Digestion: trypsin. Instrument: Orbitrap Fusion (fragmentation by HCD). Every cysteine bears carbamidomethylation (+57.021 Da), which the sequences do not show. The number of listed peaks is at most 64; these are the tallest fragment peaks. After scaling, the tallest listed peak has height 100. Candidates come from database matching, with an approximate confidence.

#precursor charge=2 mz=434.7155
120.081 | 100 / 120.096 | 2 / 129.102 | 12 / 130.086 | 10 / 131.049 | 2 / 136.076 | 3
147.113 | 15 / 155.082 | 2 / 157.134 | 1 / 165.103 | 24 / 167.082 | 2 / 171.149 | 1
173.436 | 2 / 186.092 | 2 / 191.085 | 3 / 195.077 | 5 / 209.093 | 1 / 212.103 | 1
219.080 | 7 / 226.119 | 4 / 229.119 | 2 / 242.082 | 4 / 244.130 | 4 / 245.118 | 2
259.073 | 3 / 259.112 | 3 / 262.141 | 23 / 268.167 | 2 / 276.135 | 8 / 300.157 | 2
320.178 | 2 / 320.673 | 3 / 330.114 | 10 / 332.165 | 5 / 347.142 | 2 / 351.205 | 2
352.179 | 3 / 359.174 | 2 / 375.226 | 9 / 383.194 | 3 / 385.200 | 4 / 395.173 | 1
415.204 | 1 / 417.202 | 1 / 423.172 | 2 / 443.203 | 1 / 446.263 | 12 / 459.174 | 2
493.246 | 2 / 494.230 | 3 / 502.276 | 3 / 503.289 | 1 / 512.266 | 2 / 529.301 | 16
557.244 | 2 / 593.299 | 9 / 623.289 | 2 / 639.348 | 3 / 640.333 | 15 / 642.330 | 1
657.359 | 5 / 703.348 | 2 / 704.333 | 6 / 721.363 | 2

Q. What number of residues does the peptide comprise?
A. Length: 7 residues.

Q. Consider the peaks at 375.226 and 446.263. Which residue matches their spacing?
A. Gap 71.037: alanine (A), residue mass 71.037.

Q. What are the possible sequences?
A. FQM[Oxidation]ALDK
ID confidence: confident, 99%

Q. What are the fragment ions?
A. 120.081 [immonium F], 262.141 [y2], 529.301 [y5-CH4SO], 147.113 [y1], 129.102 [y1-H2O], 446.263 [y4], 130.086 [y1-NH3], 375.226 [y3], 593.299 [y5], 276.135 [b2], 219.080 [int M[Oxidation]A], 704.333 [y6-NH3], 332.165 [int M[Oxidation]AL], 657.359 [y6-CH4SO], 244.130 [y2-H2O], 259.112 [b2-NH3], 352.179 [y6-H2O++], 191.085 [int M[Oxidation]A-CO], 300.157 [int ALD], 721.363 [y6], 423.172 [b3], 229.119 [int LD], 703.348 [y6-H2O], 245.118 [y2-NH3], 347.142 [int QM[Oxidation]A], 359.174 [b3-CH4SO], 395.173 [a3]